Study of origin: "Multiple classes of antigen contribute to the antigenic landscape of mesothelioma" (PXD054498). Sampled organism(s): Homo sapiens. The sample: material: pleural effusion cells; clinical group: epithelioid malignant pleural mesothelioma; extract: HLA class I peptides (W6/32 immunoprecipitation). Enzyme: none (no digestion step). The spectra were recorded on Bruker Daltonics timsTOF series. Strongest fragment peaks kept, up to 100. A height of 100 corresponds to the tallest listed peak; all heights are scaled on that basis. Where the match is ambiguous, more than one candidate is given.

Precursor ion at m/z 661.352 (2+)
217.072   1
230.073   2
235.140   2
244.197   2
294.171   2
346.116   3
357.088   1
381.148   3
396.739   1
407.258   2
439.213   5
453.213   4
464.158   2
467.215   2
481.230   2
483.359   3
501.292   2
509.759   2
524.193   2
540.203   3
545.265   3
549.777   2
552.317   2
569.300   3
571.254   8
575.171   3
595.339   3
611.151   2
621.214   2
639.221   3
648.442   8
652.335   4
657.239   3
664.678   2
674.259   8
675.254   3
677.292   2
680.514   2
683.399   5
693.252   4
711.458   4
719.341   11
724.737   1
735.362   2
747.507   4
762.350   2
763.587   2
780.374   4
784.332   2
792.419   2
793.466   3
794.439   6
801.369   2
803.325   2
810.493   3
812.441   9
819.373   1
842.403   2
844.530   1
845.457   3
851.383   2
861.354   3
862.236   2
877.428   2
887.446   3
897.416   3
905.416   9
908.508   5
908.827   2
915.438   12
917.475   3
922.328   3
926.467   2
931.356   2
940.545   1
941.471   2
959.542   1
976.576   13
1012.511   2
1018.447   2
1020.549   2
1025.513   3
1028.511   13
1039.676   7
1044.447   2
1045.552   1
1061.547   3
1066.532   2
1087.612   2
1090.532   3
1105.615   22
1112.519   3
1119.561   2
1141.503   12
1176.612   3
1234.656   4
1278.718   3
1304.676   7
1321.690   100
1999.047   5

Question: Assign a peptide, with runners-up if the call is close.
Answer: SEEDNVKLLKF
Estimated probability: 99%

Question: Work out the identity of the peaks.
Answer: {"y2": 294.171, "y3": 407.258, "y5": 648.442, "y6": 747.507, "y8": 976.576, "y9": 1105.615, "y10": 1234.656, "b2": 217.072, "b3": 346.116, "b5": 575.171, "b6": 674.259, "b8": 915.438, "b9": 1028.511, "y7-NH3": 844.530, "y8-NH3": 959.542, "y9-H2O": 1087.612, "b6-NH3": 657.239, "b7-H2O": 784.332, "b8-H2O": 897.416, "a8": 887.446, "prec-H2O(2+)": 652.335, "prec": 1321.690, "internal KLLK": 483.359, "b6 isotope": 675.254}

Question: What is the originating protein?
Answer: Folliculin (FLCN, Q8NFG4), residues 542 to 552.